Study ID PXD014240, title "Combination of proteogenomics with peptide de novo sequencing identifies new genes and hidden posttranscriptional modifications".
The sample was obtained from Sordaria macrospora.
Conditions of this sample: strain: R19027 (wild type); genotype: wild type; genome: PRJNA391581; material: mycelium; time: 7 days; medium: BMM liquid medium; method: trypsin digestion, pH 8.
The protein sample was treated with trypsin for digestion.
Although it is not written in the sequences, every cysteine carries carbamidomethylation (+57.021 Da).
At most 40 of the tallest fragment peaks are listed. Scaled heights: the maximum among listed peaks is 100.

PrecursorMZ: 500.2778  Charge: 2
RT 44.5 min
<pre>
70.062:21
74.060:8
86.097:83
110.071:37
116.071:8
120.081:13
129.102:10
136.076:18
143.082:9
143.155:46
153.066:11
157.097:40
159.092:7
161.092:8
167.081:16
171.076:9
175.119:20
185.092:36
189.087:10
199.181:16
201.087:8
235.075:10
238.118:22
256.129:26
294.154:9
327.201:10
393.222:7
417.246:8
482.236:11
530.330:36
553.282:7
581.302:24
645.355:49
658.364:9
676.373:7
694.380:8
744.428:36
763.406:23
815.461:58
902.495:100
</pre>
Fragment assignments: 175.119 [y1 +R], 417.246 [y3 +LE], 530.330 [y4 +L], 645.355 [y5 +D], 744.428 [y6 +V], 815.461 [y7 +A], 902.495 [y8 +S], 185.092 [b2 +PS], 256.129 [b3 +A], 167.081 [b2-18], 238.118 [b3-18], 157.097 [a2], 86.097 [Imm-L/I]
Leading candidate: PSAVDLLER
P(correct): 99%
Elemental formula: C43H74N12O15
Mass error: +1.4 ppm
Matched intensity: 59%
Cleavages seen: 7 of 8
Protein's organism: Sordaria macrospora
Observed mass: 998.541 Da
Cleavage: one end was not made by the enzyme
Stretches of unproven order: L7-E8